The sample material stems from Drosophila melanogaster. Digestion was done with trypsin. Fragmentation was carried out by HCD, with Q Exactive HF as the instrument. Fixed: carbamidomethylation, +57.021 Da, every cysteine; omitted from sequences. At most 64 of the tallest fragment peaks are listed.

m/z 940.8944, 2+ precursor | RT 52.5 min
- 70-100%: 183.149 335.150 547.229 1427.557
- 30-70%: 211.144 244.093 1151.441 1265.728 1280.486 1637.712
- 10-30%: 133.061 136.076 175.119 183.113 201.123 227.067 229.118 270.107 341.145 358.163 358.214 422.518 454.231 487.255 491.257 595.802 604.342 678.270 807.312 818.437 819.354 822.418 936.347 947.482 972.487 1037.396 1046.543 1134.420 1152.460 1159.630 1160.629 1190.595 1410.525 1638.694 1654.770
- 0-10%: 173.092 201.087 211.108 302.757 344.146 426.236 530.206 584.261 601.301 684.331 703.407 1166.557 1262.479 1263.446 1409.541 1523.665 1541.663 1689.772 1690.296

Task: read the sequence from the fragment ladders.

A precursor at m/z 940.8944 with charge 2+ means a neutral mass of 1879.774 Da.

From the C-terminus, the y series, with water plus one proton (19.018) as its origin:
y1 175.119: +156.101 = R
y2 335.150: +160.031 = C(+57.02)
y4 547.229: +212.079 = a gap that fits D + P (order open)
y5 678.270: +131.041 = M
y6 807.312: +129.042 = E
y7 936.347: +129.035 = E
y8 1037.396: +101.049 = T
y9 1151.441: +114.045 = N
y10 1280.486: +129.045 = E
y11 1427.557: +147.071 = F
y13 1637.712: +210.155 = a gap that fits L/I + P (order open)
MH+ - last y ion: 243.07 = a gap that fits D + Q, or E + N (order open)

b series from the N-terminal end, starting value H+ (1.007):
b2 244.093: +243.086 = a gap that fits D + Q, or E + N, or G + W (order open)
b3 341.145: +97.052 = P
b4 454.231: +113.086 = L/I
b5 601.301: +147.070 = F

These singly charged ions give only part of the sequence: [243.086 Da]PLFENTEEM[212.079 Da]CR. Mass does not tell L from I, so L stands for either.

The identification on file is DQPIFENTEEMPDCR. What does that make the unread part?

Gap 243.086 -> DQ (243.086)
Gap 212.079 -> PD (212.080)
Calculated mass 1879.772 Da; observed 1879.774 Da.

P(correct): 0.99
Matched peaks: 175.119 [y1 +R] | 335.150 [y2 +C] | 547.229 [y4 +PD] | 678.270 [y5 +M] | 807.312 [y6 +E] | 936.347 [y7 +E] | 1037.396 [y8 +T] | 1151.441 [y9 +N] | 1280.486 [y10 +E] | 1427.557 [y11 +F] | 1637.712 [y13 +PI] | 819.354 [y13(2+)] | 244.093 [b2 +DQ] | 341.145 [b3 +P] | 454.231 [b4 +I] | 601.301 [b5 +F] | 530.206 [y4-NH3] | 1134.420 [y9-NH3] | 1262.479 [y10-H2O] | 1263.446 [y10-NH3] | 1409.541 [y11-H2O] | 1410.525 [y11-NH3] | 227.067 [b2-NH3] | 426.236 [a4] | 183.149 [internal PI-CO] | 211.144 [internal PI] | 358.214 [internal PIF] | 487.255 [internal PIFE]